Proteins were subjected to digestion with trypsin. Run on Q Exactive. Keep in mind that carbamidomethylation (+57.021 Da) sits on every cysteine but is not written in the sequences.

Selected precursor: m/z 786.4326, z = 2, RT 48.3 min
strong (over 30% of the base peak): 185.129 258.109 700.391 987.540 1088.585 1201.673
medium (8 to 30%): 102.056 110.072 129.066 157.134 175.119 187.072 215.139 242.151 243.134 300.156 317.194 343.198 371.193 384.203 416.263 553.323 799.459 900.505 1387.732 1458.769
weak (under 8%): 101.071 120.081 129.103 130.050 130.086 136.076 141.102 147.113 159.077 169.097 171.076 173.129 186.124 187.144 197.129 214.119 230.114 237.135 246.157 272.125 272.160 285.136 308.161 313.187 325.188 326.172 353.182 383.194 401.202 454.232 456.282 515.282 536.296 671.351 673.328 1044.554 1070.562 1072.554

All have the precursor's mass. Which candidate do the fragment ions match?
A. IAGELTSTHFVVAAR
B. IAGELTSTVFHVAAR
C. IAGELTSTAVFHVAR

It is B, IAGELTSTVFHVAAR.

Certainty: firm
Fragment ions:
1088.59: y10
987.54: y9
700.39: y6
1201.67: y11
258.11: internal-AGE
185.13: b2
157.13: a2
900.51: y8
371.19: b4
553.32: y5
799.46: y7
1387.73: y13
242.15: b3
317.19: y3
187.07: internal-GE
175.12: y1
300.16: internal-GEL
343.20: a4
416.26: y4
110.07: imm(H)
129.07: internal-AG
384.20: internal-VFH
215.14: internal-LT
102.06: imm(E)
243.13: internal-EL
1458.77: y14
197.13: internal-LT-H2O
285.14: internal-FH
246.16: y2
120.08: imm(F)
237.14: internal-HV
187.14: internal-LT-CO
159.08: internal-GE-CO
353.18: b4-H2O
101.07: internal-AG-CO
536.30: y5-NH3
401.20: internal-GELT